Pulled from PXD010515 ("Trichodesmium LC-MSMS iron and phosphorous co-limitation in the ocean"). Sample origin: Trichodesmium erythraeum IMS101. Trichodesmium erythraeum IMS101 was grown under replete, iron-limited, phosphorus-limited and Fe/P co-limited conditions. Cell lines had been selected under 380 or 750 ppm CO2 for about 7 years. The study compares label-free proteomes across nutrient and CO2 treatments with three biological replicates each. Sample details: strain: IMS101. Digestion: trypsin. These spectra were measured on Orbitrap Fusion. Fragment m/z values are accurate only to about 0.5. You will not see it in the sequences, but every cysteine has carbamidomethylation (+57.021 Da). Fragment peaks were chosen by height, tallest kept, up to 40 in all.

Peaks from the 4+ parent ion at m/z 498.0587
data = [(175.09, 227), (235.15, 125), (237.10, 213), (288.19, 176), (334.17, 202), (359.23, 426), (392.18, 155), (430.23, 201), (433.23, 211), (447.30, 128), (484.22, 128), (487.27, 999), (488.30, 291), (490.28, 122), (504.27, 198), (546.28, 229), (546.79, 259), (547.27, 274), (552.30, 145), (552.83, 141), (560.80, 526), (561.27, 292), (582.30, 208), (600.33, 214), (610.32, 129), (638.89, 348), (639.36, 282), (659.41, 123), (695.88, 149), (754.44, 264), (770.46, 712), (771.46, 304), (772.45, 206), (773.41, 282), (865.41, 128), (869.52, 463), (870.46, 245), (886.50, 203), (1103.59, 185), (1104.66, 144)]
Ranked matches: {"IPVHVILNPHVGLIGAAIR": 0.99}
Modifications: none
Monoisotopic mass: 1988.2047 Da
Explained intensity: 69%
Backbone bonds with an ion: 14 of 18
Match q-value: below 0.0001
Protein match: Glucokinase (glk, Q117X6)
Protein's organism: Trichodesmium erythraeum
Neutral mass: 1988.206 Da
Order taken from the database: I1-H4, L7-N8
Fragment annotation: 487.27 y5, 770.46 y8, 560.80 b10++, 869.52 y9, 359.23 y3, 638.89 b12++, 771.46 y8 M+1, 488.30 y5 M+1, 754.44 b7-H2O, 870.46 y9 M+1, 546.28 b5, 175.09 y1, 600.33 y6, 582.30 y6-H2O, 886.50 b8, 430.23 y4, 504.27 y10++, 1103.59 y11, 288.19 y2, 695.88 b13++, 1104.66 y11 M+1, 610.32 b11++, 447.30 b4, 659.41 b6